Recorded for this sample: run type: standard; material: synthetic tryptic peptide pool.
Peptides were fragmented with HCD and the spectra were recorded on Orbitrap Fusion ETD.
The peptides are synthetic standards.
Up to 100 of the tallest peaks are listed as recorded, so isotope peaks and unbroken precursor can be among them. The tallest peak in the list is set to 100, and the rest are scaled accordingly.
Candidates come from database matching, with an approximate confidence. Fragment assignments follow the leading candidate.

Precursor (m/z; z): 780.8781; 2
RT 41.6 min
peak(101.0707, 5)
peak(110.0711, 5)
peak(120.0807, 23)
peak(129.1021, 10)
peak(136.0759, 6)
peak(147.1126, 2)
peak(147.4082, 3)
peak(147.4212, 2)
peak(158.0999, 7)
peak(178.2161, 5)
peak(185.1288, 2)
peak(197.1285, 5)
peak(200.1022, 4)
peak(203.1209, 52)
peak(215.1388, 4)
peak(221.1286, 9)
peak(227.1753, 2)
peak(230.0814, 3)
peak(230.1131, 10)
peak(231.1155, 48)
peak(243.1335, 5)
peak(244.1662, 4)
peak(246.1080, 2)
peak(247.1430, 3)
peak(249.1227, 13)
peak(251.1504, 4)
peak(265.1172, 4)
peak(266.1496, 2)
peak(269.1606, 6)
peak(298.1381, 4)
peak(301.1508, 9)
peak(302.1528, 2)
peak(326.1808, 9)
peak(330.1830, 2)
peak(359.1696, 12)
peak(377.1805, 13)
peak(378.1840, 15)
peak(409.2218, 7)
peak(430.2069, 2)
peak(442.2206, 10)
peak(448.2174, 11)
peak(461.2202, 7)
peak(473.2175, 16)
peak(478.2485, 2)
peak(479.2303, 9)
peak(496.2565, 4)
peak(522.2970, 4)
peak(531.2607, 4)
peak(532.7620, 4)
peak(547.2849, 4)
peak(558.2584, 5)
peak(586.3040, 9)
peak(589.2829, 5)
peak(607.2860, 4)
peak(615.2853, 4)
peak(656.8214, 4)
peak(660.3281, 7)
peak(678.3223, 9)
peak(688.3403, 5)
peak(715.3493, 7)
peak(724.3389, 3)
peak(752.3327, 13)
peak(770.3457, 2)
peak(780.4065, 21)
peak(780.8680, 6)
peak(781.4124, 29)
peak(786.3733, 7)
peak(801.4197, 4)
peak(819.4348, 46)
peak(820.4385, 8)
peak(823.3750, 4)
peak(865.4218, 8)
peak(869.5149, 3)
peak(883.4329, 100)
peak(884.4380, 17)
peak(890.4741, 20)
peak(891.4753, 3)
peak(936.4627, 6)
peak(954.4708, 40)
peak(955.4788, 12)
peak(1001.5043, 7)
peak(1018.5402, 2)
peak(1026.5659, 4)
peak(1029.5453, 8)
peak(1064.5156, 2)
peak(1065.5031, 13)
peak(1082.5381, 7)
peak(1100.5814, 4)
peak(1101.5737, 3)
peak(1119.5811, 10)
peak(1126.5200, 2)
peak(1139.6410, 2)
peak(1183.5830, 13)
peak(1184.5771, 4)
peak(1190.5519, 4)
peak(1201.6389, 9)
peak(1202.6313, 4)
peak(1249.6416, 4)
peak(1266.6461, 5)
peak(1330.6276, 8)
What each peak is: 101.07: imm. Q; 110.07: imm. H; 120.08: imm. F; 200.10: internal QA; 203.12: a2; 215.14: internal EI-CO; 221.13: internal FT-CO; 230.11: internal TQ; 231.12: b2; 243.13: internal EI; 247.14: internal VF; 249.12: internal FT; 251.15: y2-H2O; 269.16: y2; 298.14: internal PAE; 301.15: internal TQA; 302.15: internal TQA isotope; 326.18: y3; 359.17: internal FTQ-H2O; 377.18: internal FTQ; 378.18: b3; 409.22: y4-CH4SO; 442.22: y8++; 448.22: internal FTQA; 461.22: b4-H2O; 473.22: y4; 479.23: b4; 522.30: y5-CH4SO; 532.76: y10-H2O++; 558.26: internal PAEIM(ox); 586.30: y5; 589.28: b5-H2O; 607.29: b5; 615.29: internal PAEIM(ox)G; 656.82: y12-H2O++; 660.33: b6-H2O; 678.32: b6; 715.35: y6; 786.37: y7; 819.43: y8-CH4SO; 820.44: y8-CH4SO isotope; 865.42: y8-H2O; 883.43: y8; 884.44: y8 isotope; 890.47: y9-CH4SO; 891.48: y9-CH4SO isotope; 936.46: y9-H2O; 954.47: y9; 955.48: y9 isotope; 1018.54: y10-CH4SO; 1064.52: y10-H2O; 1065.50: y10-NH3; 1082.54: y10; 1119.58: y11-CH4SO; 1183.58: y11; 1184.58: y11 isotope; 1266.65: y12-CH4SO; 1330.63: y12
Best hit: MVFTQAPAEIM(ox)GHL
Chance of being right: 0.99
Mods: oxidation on M11
Chemical formula: C69H109N17O20S2
Calculated monoisotopic mass: 1559.7476 Da
Precursor error: -3.8 ppm
Explained intensity: 76%
Backbone bonds with an ion: 11 of 13
Precursor neutral mass: 1559.742 Da
Order not fixed by the main ion series: M1-V2, H13-L14